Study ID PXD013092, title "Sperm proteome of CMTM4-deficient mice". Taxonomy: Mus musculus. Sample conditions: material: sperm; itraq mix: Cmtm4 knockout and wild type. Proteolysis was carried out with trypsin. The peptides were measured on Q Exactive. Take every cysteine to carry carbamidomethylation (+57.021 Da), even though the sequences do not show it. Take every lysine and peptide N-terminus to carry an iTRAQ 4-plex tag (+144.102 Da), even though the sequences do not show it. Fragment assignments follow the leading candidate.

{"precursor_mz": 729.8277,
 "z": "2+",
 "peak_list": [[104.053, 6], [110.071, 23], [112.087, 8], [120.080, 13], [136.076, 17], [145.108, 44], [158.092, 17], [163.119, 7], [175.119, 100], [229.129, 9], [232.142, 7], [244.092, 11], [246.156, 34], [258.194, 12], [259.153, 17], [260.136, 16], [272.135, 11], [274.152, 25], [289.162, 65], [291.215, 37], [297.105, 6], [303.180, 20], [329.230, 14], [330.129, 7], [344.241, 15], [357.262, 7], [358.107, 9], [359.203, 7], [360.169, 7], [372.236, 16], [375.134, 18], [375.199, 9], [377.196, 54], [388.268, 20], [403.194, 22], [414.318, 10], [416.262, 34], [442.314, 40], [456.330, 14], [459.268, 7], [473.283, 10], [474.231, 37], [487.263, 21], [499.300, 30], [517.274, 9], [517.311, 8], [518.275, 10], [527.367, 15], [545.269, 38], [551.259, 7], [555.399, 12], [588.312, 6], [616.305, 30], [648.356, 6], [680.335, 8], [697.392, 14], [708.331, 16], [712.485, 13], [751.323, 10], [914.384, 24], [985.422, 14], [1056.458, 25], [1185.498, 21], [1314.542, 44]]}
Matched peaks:
- 175.119: y1
- 246.156: y2
- 377.196: y3
- 751.323: y6
- 914.384: y7
- 985.422: y8
- 1056.458: y9
- 1185.498: y10
- 274.152: b1
- 403.194: b2
- 474.231: b3
- 545.269: b4
- 708.331: b5
- 158.092: y1-NH3
- 229.129: y2-NH3
- 360.169: y3-NH3
- 375.199: a2
- 517.274: a4
- 680.335: a5
- 375.134: internal MQD
- 104.053: imm(M)
- 112.087: imm(R-NH3)
- 136.076: imm(Y)
- 145.108: tag ion
Rank 1: EEAAYMQDMAR 99%
Mods: only the fixed ones
Chemical formula: C57[13C]3H95N16[15N]O21S2
Calculated monoisotopic mass: 1457.6401 Da
Precursor mass error: +0.5 ppm
Share of listed intensity explained: 46%
Bonds covered: 8 of 10
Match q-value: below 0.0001
Source protein: Uncharacterized aarF domain-containing protein kinase 5 (Adck5, Q80V03)
Location: 450-460
Protein's organism: Mus musculus
Observed mass: 1457.641 Da
Order not shown by the fragments: M6-D8